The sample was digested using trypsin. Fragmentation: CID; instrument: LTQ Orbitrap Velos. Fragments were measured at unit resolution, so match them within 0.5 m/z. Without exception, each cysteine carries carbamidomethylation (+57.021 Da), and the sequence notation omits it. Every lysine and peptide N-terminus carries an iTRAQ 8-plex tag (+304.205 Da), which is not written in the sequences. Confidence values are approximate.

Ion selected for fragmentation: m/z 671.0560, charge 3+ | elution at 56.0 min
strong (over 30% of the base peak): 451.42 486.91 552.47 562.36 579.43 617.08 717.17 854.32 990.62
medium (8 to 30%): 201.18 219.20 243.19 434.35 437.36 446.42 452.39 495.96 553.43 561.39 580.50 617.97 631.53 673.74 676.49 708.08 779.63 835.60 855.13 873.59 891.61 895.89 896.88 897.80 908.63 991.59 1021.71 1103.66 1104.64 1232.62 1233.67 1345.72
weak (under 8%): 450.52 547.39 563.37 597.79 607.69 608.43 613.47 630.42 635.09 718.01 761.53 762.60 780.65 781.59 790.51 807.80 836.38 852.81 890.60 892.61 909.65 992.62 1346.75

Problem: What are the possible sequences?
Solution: ELENTVLELSQK (99%)

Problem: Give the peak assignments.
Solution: y1 +K 451.42, y2 +Q 579.43, y4 +LS 779.63, y5 +E 908.63, y6 +L 1021.71, b1 +E 434.35, b2 +L 547.39, b3 +E 676.49, b4 +N 790.51, b6 +TV 990.62, b6 2+ 495.96, b7 +L 1103.66, b7 2+ 552.47, b8 +E 1232.62, b8 2+ 617.08, b9 +L 1345.72, b9 2+ 673.74, b10 2+ +S 717.17, y4-H2O 761.53, y5-H2O 890.60, b5-H2O 873.59, b6-H2O 2+ 486.91, b10-H2O 2+ 708.08, b5 or y5-NH3 891.61, y1 isotope 452.39, y2 isotope 580.50, y5 isotope 909.65, b6 isotope 991.59, b7 isotope 1104.64, b8 isotope 1233.67, b9 isotope 1346.75

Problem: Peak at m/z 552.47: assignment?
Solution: At m/z 552.47 the ion is b7 2+, which denotes the first 7 residues (ELENTVL), charge 2+.